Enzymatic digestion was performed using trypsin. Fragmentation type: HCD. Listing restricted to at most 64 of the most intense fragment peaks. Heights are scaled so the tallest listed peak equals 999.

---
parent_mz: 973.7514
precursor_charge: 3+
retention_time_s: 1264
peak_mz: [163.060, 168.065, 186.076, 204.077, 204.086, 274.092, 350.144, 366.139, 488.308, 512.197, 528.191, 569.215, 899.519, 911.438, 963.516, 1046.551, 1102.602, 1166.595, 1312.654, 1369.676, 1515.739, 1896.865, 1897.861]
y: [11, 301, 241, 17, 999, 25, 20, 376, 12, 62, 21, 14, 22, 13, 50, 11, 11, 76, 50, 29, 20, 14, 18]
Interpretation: no confident match